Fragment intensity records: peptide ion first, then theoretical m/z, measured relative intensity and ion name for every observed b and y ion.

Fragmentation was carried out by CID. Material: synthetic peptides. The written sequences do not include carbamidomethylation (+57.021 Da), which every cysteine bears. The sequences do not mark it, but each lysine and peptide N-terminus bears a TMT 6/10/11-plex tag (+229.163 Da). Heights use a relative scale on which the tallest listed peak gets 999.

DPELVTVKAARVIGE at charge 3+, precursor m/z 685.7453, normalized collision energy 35
```text
345.197	300 "b1"
442.250	10 "b2"
536.837	40 "y8^2"
571.292	200 "b3"
573.336	30 "y5"
586.372	50 "y9^2"
636.896	190 "y10^2"
644.373	80 "y6"
670.913	150 "b8^2"
706.432	60 "b9^2"
715.410	60 "y7"
741.950	40 "b10^2"
742.972	110 "y12^2"
783.445	80 "b5"
807.493	10 "y13^2"
820.001	40 "b11^2"
856.019	999 "y14^2"
869.535	50 "b12^2"
884.493	30 "b6"
926.077	20 "b13^2"
954.588	20 "b14^2"
1072.668	30 "y8"
1171.736	10 "y9"
1272.784	20 "y10"
```

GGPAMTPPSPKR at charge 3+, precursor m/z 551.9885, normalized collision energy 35
```text
175.119	41 "y1"
287.192	61 "b1"
315.218	61 "y3^2"
344.213	102 "b2"
358.734	41 "y4^2"
407.261	61 "y5^2"
441.266	41 "b3"
455.787	999 "y6^2"
506.311	163 "y7^2"
512.303	408 "b4"
532.377	20 "y2"
571.831	41 "y8^2"
607.350	41 "y9^2"
629.430	41 "y3"
643.344	428 "b5"
655.876	306 "y10^2"
684.387	204 "y11^2"
716.462	143 "y4"
740.423	428 "b11^2"
744.391	612 "b6"
813.514	184 "y5"
910.567	326 "y6"
1011.615	61 "y7"
```

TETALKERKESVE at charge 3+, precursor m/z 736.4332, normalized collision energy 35
```text
331.218	100 "b1"
460.260	300 "b2"
488.785	500 "y6^2"
551.847	67 "b6^2"
553.306	67 "y7^2"
561.308	133 "b3"
616.369	832 "b7^2"
632.345	166 "b4"
745.429	67 "b5"
788.477	100 "y9^2"
820.461	233 "y5"
823.996	233 "y10^2"
873.048	33 "b9^2"
874.520	999 "y11^2"
937.569	200 "b10^2"
939.041	500 "y12^2"
976.562	200 "y6"
981.085	233 "b11^2"
1030.620	33 "b12^2"
1102.687	67 "b6"
1105.605	33 "y7"
1231.730	200 "b7"
```

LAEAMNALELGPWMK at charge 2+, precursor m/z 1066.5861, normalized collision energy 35
```text
343.254	50 "b1"
376.276	170 "y1"
414.291	60 "b2"
507.316	90 "y2"
543.334	190 "b3"
545.302	10 "y7^2"
614.371	160 "b4"
693.396	30 "y3"
694.384	10 "y10^2"
745.412	120 "b5"
759.904	10 "y11^2"
790.448	290 "y4"
795.423	20 "y12^2"
847.470	629 "y5"
859.455	200 "b6"
895.463	50 "y14^2"
930.492	999 "b7"
960.554	300 "y6"
1043.576	280 "b8"
1089.596	160 "y7"
1172.618	370 "b9"
1202.681	170 "y8"
1273.718	100 "y9"
1285.702	310 "b10"
1342.724	170 "b11"
1387.760	130 "y10"
1439.777	10 "b12"
1518.801	100 "y11"
1589.838	80 "y12"
1625.856	30 "b13"
1718.881	40 "y13"
1756.896	60 "b14"
1789.918	70 "y14"
```

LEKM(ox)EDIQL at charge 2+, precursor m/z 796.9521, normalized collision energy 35
```text
260.160	10 "y2"
343.254	40 "b1"
373.245	10 "y3"
472.297	70 "b2"
488.799	20 "b4^2"
553.320	100 "b5^2"
610.833	999 "b6^2"
667.375	350 "b7^2"
731.405	529 "b8^2"
829.555	30 "b3"
1121.607	50 "y7"
1220.660	40 "b6"
1250.650	30 "y8"
1333.744	50 "b7"
```

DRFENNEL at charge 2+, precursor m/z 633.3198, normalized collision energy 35
```text
345.197	264 "b1"
375.187	69 "y3"
389.208	195 "b4^2"
446.230	184 "b5^2"
461.225	23 "y7^2"
489.230	172 "y4"
501.298	161 "b2"
503.251	402 "b6^2"
567.773	999 "b7^2"
618.273	92 "y5"
648.367	34 "b3"
765.341	23 "y6"
777.409	69 "b4"
891.452	57 "b5"
921.442	287 "y7"
1005.495	34 "b6"
1134.538	34 "b7"
```

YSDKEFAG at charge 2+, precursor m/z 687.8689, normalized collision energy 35
```text
393.234	120 "b1"
476.779	130 "b4^2"
480.266	50 "b2"
541.300	609 "b5^2"
595.292	999 "b3"
614.834	849 "b6^2"
650.353	749 "b7^2"
780.445	919 "y5"
895.472	70 "y6"
952.550	10 "b4"
982.504	260 "y7"
1081.593	10 "b5"
```

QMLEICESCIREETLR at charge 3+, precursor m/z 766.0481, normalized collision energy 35
```text
358.229	263 "b1"
389.251	289 "y3"
402.222	53 "y6^2"
458.764	53 "y7^2"
489.269	315 "b2"
518.293	289 "y4"
538.779	53 "y8^2"
582.296	841 "y9^2"
602.353	237 "b3"
647.336	289 "y5"
726.832	131 "y11^2"
731.396	999 "b4"
783.374	552 "y12^2"
803.437	26 "y6"
825.404	237 "b11^2"
844.480	473 "b5"
847.895	184 "y13^2"
889.925	421 "b12^2"
904.438	289 "y14^2"
916.521	26 "y7"
954.447	841 "b13^2"
969.958	710 "y15^2"
1004.511	447 "b6"
1061.513	841 "b15^2"
1076.552	26 "y8"
1133.553	315 "b7"
1163.584	26 "y9"
1220.585	53 "b8"
1380.616	26 "b9"
```